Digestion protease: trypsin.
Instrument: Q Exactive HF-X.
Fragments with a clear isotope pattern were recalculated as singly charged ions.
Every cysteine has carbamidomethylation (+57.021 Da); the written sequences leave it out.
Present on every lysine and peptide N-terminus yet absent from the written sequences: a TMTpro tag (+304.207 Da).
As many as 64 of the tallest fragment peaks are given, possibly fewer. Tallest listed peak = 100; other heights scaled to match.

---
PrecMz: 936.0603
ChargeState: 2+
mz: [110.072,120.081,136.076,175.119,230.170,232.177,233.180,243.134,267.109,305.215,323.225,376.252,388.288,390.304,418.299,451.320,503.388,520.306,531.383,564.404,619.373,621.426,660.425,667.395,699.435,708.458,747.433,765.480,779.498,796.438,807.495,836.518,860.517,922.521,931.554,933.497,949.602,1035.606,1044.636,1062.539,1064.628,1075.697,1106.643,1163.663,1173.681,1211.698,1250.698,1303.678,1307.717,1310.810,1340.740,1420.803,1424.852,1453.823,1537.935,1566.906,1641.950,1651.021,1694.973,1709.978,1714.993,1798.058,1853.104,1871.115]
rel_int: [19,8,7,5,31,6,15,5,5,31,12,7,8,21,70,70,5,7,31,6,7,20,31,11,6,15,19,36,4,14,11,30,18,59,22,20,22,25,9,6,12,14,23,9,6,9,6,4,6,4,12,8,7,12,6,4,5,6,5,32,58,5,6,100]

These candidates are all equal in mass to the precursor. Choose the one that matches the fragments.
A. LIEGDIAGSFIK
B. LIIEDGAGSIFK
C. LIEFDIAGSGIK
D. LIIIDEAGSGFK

C

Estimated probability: 99%
Annotation: 1871.115: p; 451.320: y1; 418.299: b1; 922.521: b5; 765.480: y5; 531.383: b2; 305.215: intact tag; 660.425: b3; 836.518: y6; 1035.606: b6; 1106.643: b7; 949.602: y7; 390.304: a1; 621.426: y3; 708.458: y4; 1064.628: y8; 1340.740: y10; 1453.823: y11; 807.495: b4; 1211.698: y9; 1163.663: b8; 120.081: imm F; 1420.803: b11; 564.404: y2; 1250.698: b9; 1307.717: b10; 503.388: a2; 243.134: int. IE; 779.498: a4